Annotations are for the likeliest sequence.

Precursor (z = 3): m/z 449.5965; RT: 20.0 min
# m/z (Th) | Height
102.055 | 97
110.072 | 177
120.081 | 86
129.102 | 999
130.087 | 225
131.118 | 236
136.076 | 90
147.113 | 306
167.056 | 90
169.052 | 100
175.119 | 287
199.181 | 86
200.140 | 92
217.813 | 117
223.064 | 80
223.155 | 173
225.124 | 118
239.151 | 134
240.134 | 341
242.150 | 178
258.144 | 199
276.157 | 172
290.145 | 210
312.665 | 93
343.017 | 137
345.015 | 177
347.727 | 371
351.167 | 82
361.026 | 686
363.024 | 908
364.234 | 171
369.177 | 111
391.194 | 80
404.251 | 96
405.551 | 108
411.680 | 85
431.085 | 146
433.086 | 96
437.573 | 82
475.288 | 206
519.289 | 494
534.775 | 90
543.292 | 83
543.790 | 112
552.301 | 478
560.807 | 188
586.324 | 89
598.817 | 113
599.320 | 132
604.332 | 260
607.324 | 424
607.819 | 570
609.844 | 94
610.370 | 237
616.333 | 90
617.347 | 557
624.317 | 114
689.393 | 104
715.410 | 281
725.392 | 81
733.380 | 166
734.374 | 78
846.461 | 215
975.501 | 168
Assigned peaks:
- 147.113: y1 +K
- 276.157: y2 +E
- 519.289: y4 +SR
- 689.393: y6 +GI
- 560.807: y10++
- 617.347: y11++ +I
- 715.410: b7
- 129.102: y1-H2O
- 130.087: y1-NH3
- 258.144: y2-H2O
- 199.181: a2
- 102.055: imm(E)
Proposed peptides:
#1 IIRTSSGISREK (0.95)
#2 ILRTSSGSIREK (0.05)
Another sequence also explains some of the peaks.
Molecular formula: C56H103N19O19
Species: Mus musculus
Order not fixed by the main ion series: R3-S6, S9-R10
Probable co-eluting peptide: IQKELEEAKEK, 3+, precursor 448.92. Ions: b2 242.150, y3 404.251, y4 475.288, y5 604.332, y7 846.461, y8 975.501

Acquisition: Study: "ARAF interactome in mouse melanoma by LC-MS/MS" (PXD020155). Taxon: Mus musculus. The study asks which proteins bind ARAF in NRAS-mutated mouse melanoma cells. Endogenous ARAF was immunoprecipitated from ARAF-only cells (BRAF and CRAF double knockout, 5 replicates) and from control cells with shRNA knockdown of ARAF (4 replicates). The immune complexes were compared by label-free quantitative LC-MS/MS. Experimental condition: strain: NRAS-mutated mouse melanoma cells; material: cultured melanoma cells; medium: HAM F-12 with 10% fetal bovine serum; extract: anti-ARAF immunoprecipitation, on-bead tryptic digest. Protease for the digest: trypsin. The fragmentation method was HCD, and the measurements were made on Q Exactive HF-X.